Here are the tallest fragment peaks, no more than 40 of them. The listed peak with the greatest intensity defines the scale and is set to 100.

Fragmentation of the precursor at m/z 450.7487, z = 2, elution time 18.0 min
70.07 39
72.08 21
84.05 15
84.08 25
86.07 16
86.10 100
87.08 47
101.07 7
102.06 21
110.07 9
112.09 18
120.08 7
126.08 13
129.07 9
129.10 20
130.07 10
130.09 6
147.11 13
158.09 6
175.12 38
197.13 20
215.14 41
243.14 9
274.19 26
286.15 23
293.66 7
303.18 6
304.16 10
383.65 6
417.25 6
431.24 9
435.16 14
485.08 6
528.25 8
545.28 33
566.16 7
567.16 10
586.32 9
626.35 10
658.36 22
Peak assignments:
175.12  y1 +R
303.18  y2 +Q
431.24  y3 +Q
545.28  y4 +N
658.36  y5 +I
243.14  b2 +EI
158.09  y1-NH3
286.15  y2-NH3
528.25  y4-NH3
102.06  a1
215.14  a2
84.05  E-H2O immonium
86.10  L/I immonium
101.07  Q immonium
112.09  R-NH3 immonium
Best match: EIINQQR
ID confidence: 99%
Other possibilities: n/a
Chemical formula: C37H65N13O13
Calculated mass: 899.4825 Da
Bonds covered: 5 of 6
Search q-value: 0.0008
Organism: Homo sapiens
Precursor neutral mass: 899.483 Da

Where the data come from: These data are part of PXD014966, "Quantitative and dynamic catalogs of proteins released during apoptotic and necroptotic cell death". organism=Homo sapiens. Urea denaturation and sonication, DTT reduction, iodoacetamide alkylation, LysC/trypsin overnight digestion, C18 StageTip cleanup; label-free LC-MS/MS on Orbitrap instruments. Sample conditions: time: 7 h; method: label-free. Proteins were digested with trypsin. For these spectra the fragmentation method was HCD.